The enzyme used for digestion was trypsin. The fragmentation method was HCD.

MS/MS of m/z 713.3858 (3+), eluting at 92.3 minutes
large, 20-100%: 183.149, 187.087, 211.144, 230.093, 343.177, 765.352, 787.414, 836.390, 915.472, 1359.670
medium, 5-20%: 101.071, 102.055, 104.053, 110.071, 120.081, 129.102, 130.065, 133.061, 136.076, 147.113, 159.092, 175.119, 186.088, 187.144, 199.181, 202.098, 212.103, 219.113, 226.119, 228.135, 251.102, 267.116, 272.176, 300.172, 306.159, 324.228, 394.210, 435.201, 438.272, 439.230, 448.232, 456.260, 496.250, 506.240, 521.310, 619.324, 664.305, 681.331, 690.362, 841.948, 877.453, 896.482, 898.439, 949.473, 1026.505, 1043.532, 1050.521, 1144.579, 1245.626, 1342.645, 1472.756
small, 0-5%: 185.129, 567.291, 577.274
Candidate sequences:
1) [Carbamyl]-WLIPLLNTTQQPALAEMR (high)
Chemical formula: C96H156N26O27S
Explained intensity: 62%
Observed mass: 2137.136 Da
Stretches of unproven order: P4-L5
Identified fragments: b1 (230.093), y7 (787.414), b2 (343.177), internal-IP (211.144), internal-IP-CO (183.149), y12 (1359.670), y8 (915.472), imm. W (159.092), y10 (1144.579), y9 (1043.532), y1 (175.119), y2 (306.159), y11 (1245.626), internal-LIP (324.228), a1 (202.098), y4 (506.240), internal-PLLN (438.272), y13 (1472.756), imm. Q (101.071), y5 (619.324), internal-QP (226.119), y6 (690.362), y7++ (394.210), internal-LN (228.135), y15++ (841.948), b3 (456.260), y3 (435.201), y12-NH3 (1342.645), imm. E (102.055), y8-NH3 (898.439), y9-NH3 (1026.505), imm. M (104.053), internal-AL (185.129)